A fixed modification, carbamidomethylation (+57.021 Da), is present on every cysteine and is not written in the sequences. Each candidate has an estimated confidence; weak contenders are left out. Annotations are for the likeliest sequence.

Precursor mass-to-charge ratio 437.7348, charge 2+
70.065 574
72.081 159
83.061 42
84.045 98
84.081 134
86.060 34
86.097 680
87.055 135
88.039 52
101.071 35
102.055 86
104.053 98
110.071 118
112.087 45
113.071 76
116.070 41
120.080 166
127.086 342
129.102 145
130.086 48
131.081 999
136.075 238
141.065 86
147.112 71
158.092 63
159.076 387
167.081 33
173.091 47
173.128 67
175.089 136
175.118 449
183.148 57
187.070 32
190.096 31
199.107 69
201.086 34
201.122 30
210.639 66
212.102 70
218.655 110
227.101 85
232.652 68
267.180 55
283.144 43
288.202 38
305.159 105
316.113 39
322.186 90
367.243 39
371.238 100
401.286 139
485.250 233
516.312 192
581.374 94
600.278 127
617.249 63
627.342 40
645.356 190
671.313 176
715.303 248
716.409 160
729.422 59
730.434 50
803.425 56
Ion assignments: 131.081: a2 | 86.097: L/I immonium | 175.118: y1 | 159.076: b2 | 516.312: y4 | 645.356: y5 | 401.286: y3 | 84.045: E-H2O immonium | 102.055: E immonium | 141.065: b2-H2O | 212.102: b3-H2O | 158.092: y1-NH3 | 803.425: y7 | 88.039: D immonium | 112.087: R-NH3 immonium | 627.342: y5-H2O | 316.113: internal AED | 288.202: y2
Candidates, best first: {"ASAEDLIR": "99%"}
Mods: none
Formula: C36H63N11O14
Calculated monoisotopic mass: 873.4556 Da
Error: -0.6 ppm
Explained intensity: 43%
Source protein: TLN (MEDL_3170, A0A8S3PY79)
Species: Mytilus edulis
Observed mass: 873.455 Da

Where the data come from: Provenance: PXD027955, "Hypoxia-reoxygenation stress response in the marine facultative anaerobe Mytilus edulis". This sample is of Mytilus edulis origin. Experimental condition: material: digestive gland mitochondria; extract: phosphoprotein enrichment; treatment: normoxic control. Peptides were generated by digestion with trypsin. Tandem mass spectra were obtained on Q Exactive.